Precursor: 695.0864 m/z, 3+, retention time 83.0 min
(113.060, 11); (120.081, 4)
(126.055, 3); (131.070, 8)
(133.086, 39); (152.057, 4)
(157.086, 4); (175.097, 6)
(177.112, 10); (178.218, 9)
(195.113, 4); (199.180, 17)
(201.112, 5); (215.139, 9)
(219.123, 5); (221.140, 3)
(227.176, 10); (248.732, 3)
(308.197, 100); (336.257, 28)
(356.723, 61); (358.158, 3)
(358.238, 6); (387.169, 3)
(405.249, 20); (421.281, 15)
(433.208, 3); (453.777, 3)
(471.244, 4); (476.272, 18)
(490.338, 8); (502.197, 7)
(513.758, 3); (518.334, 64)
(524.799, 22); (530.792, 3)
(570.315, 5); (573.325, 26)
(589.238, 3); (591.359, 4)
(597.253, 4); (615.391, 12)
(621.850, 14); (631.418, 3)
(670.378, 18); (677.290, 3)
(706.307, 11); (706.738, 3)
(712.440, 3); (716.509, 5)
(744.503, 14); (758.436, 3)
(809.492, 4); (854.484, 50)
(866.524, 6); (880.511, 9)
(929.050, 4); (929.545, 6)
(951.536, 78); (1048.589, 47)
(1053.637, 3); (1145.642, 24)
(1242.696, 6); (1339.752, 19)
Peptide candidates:
1. LLPPPLLPPPPPPANARLAAA | secure
Mods: none
Chemical formula: C100H163N25O23
Bond coverage: 11 of 20
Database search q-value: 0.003
From protein: A disintegrin and metalloproteinase with thrombospondin motifs 2 (ADAMTS2, O95450)
Position in protein: 22-42
Organism: Homo sapiens
Assigned peaks:
- y9, 854.484
- y10, 951.536
- y10^2, 476.272
- y11, 1048.589
- y11^2, 524.799
- y12, 1145.642
- y12^2, 573.325
- y13, 1242.696
- y13^2, 621.850
- y14, 1339.752
- y14^2, 670.378
- y18^2, 880.511
- y19^2, 929.050
- b2, 227.176
- b4, 421.281
- b5, 518.334
- b6, 631.418
- b7, 744.503
- a2, 199.180
- a5, 490.338
- a7, 716.509
- internal-PP, 195.113
- internal-LPP, 308.197
- internal-LPPP, 405.249
- internal-PPPLLP, 615.391
- y19^2 isotope, 929.545

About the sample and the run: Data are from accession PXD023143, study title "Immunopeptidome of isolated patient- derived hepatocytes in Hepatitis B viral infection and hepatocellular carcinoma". Species sampled: Homo sapiens. Conditions of this sample: extract: HLA-I bound peptides (immunoprecipitation). No protease was added before measurement. Acquisition details: instrument Orbitrap Fusion Lumos, fragmentation HCD.